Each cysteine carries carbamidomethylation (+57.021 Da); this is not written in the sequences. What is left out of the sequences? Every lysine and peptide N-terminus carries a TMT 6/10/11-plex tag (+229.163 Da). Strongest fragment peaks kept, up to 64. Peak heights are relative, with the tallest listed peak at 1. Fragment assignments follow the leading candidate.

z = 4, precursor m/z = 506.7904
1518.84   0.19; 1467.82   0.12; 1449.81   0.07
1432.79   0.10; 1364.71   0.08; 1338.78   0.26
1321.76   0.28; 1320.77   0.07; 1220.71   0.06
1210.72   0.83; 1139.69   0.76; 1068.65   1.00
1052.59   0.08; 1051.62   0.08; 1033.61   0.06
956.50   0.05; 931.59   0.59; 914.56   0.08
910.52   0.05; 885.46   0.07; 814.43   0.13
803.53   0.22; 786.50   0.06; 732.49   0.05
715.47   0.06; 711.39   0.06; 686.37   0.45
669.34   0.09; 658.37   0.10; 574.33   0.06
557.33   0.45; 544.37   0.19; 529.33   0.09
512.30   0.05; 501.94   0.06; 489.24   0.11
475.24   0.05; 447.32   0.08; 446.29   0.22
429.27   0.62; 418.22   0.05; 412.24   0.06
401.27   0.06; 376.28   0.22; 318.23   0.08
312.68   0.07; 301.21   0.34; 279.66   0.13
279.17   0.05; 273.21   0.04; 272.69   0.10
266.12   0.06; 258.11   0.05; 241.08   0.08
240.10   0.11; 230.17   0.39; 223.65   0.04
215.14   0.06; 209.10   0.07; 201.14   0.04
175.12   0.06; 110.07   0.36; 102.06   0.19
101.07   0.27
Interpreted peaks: y1 +K at 376.28; y4 +SLR at 732.49; y5 +A at 803.53; y6 +Q at 931.59; y7 +H at 1068.65; y8 +A at 1139.69; y9 +A at 1210.72; y10 +Q at 1338.78; y11 +E at 1467.82; b1 +A at 301.21; b2 +Q at 429.27; b3 +Q at 557.33; b4 +E at 686.37; b5 +Q at 814.43; b6 +A at 885.46; b7 +A at 956.50; y4-NH3 at 715.47; y5-NH3 at 786.50; y6-NH3 at 914.56; y7-NH3 at 1051.62; y10-H2O at 1320.77; y10-NH3 at 1321.76; y11-H2O at 1449.81; b2-NH3 at 412.24; b4-NH3 at 669.34; a1 at 273.21; a2 at 401.27; a3 at 529.33; a4 at 658.37; int(AH) at 209.10; int(QE-H2O) at 240.10; int(QE) at 258.11; int(HQ) at 266.12; Q immonium at 101.07; E immonium at 102.06; H immonium at 110.07; tag ion at 230.17
Possible identities: {"AQQEQAAHQASLRK": 0.99}
PTMs: only the fixed ones
Formula: C80[13C]8H148N26[15N]2O26
Mass error: -0.2 ppm
Share of listed intensity explained: 80%
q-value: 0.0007
Protein: Transforming acidic coiled-coil-containing protein 2 (TACC2, O95359)
Residues: 2899-2912

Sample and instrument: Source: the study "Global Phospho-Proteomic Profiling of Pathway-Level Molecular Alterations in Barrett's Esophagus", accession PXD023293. Organism of origin: Homo sapiens. The sample: material: esophageal biopsy; multiplexed: Barrett's esophagus, paired adjacent normal and non-Barrett's control biopsies. For digestion, trypsin was used. The mass spectrometer used for acquisition was Q Exactive HF-X. Note that fragments of known charge are reported as if singly charged.